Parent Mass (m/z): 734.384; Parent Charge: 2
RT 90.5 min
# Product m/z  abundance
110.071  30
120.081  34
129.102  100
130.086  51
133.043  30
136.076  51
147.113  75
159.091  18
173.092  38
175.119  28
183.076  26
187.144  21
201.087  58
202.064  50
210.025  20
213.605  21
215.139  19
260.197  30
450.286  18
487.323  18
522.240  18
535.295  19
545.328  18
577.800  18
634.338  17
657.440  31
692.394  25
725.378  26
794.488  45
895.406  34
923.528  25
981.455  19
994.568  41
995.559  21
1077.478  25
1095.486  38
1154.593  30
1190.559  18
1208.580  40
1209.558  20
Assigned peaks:
- 129.102: y1-H2O
- 147.113: y1
- 201.087: b2
- 130.086: y1-NH3
- 794.488: y7
- 994.568: y9
- 1208.580: b11
- 173.092: a2
- 1095.486: b10
- 657.440: y6
- 260.197: y2
- 1154.593: y10
- 133.043: imm(C(cam))
- 110.071: imm(H)
- 183.076: b2-H2O
- 725.378: prec-H2O(2+)
- 923.528: y8
- 1077.478: b10-H2O
- 981.455: b9
- 487.323: y4
- 577.800: y10(2+)
- 1190.559: b11-H2O
- 634.338: y11(2+)
Proposed sequence: EALC[Carbamidomethyl]AEHGINLIK
Confidence: 0.99
Molecular formula: C63H106N18O20S | Calculated monoisotopic mass: 1466.7551 Da | Intensity explained: 66% | Cleavage: one end was not made by the enzyme | Residues whose order the peaks leave open: E1-A2, G8-I9

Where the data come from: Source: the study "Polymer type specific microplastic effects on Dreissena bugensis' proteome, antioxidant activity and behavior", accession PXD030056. The sample analysed here came from Dreissena rostriformis bugensis. Sample details: material: digestive gland. Enzymatic digestion was performed using trypsin. Acquisition was done on Q Exactive HF-X.